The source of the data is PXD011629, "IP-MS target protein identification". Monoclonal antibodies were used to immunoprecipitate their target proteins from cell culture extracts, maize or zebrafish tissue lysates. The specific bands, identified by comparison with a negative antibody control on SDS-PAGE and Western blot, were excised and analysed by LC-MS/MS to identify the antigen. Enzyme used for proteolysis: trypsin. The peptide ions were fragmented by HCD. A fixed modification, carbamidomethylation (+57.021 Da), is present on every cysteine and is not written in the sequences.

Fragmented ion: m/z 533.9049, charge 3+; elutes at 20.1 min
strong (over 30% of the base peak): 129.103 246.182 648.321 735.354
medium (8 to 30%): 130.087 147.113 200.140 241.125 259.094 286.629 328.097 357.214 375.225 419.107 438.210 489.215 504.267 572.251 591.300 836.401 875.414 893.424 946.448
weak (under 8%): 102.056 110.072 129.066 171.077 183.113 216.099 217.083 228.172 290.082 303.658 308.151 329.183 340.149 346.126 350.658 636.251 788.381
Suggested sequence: AKECM[+15.9949]AGTSGSEEVK
Confidence: 0.99
Formula: C62H106N18O27S2 | Theoretical neutral mass: 1598.6916 Da | Mass error: +0.8 ppm | Share of listed intensity explained: 85% | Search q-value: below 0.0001 | Taxon: Homo sapiens | Residues the ladder does not order: A1-K2
Peak identities:
| m/z | ion |
|---|---|
| 129.10 | y1-H2O |
| 648.32 | y6 |
| 735.35 | y7 |
| 246.18 | y2 |
| 147.11 | y1 |
| 875.41 | y9-H2O |
| 591.30 | y5 |
| 200.14 | b2 |
| 130.09 | y1-NH3 |
| 836.40 | y8 |
| 572.25 | b5-CH4SO |
| 893.42 | y9 |
| 375.23 | y3 |
| 357.21 | y3-H2O |
| 946.45 | y10-H2O |
| 504.27 | y4 |
| 438.21 | y9-H2O 2+ |
| 489.22 | b4 |
| 259.09 | internal-EE |
| 636.25 | b5 |
| 290.08 | internal-EC |
| 102.06 | imm. E |
| 346.13 | internal-SEE |
| 228.17 | y2-H2O |
| 129.07 | internal-AG |
| 217.08 | internal-SE |
| 183.11 | b2-NH3 |
| 329.18 | b3 |